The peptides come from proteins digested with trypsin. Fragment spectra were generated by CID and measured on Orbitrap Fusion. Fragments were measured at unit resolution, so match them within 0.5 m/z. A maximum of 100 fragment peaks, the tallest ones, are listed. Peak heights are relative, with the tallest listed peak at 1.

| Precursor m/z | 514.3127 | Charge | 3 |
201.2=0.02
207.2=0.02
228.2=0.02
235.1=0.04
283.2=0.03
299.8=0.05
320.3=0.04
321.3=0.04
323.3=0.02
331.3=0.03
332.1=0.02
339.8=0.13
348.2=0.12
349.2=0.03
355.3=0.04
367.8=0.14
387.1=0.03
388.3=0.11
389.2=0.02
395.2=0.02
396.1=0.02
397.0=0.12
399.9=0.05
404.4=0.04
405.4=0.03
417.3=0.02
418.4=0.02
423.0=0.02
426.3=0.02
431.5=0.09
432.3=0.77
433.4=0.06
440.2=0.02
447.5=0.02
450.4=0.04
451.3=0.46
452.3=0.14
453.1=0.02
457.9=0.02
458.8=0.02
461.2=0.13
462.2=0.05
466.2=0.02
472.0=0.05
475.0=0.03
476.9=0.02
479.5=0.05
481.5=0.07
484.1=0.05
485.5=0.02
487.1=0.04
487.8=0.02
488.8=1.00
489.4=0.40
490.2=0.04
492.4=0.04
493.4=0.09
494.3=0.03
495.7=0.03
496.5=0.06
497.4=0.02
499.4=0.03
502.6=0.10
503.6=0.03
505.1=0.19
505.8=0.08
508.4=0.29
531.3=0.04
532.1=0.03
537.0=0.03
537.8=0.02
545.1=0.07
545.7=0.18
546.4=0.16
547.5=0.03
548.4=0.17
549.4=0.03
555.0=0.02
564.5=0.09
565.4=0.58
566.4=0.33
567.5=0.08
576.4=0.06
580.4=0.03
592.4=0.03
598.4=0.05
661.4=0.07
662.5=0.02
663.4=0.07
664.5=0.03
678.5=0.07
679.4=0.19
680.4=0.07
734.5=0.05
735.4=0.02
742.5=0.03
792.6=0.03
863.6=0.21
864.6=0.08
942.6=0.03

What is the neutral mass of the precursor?
Neutral mass: 1539.916 Da; formula: (m/z − 1.00728) × 3.

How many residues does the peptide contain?
It contains 9 residues.

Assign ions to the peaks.
451.3 [y1], 565.4 [y2], 678.5 [y3], 339.8 [y3²⁺], 592.4 [b3], 663.4 [b4], 734.5 [b5], 367.8 [b5²⁺], 863.6 [b6], 432.3 [b6²⁺], 488.8 [b7²⁺], 545.7 [b8²⁺], 548.4 [y2-NH3], 461.2 [b2-H2O], 564.5 [a3], 508.4 [precursor-H2O³⁺], 452.3 [y1 13C], 462.2 [b2-H2O 13C], 549.4 [y2-NH3 13C], 664.5 [b4 13C], 735.4 [b5 13C], 864.6 [b6 13C]

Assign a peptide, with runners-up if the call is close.
(tmtpro)-SSLAAELNK(tmtpro)
How sure: 0.90
Alternative assignments: (tmtpro)-M(ox)LLQNAVK(tmtpro) 0.05
Different peptides fit this precursor.

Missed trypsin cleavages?
No missed sites.